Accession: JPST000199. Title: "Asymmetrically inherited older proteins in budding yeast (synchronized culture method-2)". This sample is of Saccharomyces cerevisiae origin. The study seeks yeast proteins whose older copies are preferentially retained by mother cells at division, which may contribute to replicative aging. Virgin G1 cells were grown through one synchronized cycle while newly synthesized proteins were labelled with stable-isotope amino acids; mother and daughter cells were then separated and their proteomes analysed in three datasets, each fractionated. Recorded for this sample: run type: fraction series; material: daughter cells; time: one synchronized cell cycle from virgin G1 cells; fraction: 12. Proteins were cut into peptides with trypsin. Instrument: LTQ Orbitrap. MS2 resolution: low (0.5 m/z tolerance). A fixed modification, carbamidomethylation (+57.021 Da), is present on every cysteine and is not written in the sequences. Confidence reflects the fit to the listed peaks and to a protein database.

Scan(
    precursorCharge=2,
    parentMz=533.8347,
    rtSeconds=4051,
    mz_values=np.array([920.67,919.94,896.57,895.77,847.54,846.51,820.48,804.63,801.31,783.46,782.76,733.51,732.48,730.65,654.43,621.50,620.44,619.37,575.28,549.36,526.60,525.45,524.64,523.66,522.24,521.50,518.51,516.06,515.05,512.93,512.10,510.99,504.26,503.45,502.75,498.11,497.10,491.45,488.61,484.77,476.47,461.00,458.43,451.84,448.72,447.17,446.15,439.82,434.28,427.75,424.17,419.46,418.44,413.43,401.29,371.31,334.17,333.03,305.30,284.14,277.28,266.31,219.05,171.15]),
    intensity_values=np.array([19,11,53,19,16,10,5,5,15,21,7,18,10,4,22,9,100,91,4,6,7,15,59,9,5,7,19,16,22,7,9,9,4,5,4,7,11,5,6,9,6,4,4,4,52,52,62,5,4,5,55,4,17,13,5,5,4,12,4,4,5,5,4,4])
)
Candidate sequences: {"AVIEQIFLK[Label:13C(6)]": 0.99}
PTMs: a heavy SILAC label on K9
Calculated monoisotopic mass: 1065.6530 Da
Precursor mass error: +1.8 ppm
Cleavages seen: 3 of 8
Fragment assignments: {"precursor-H2O^2+": 524.64, "y7": 896.57, "y7^2+": 448.72, "y5 or b6": 654.43, "y6 or b7-H2O": 783.46, "y3": 413.43, "b2": 171.15, "b3": 284.14}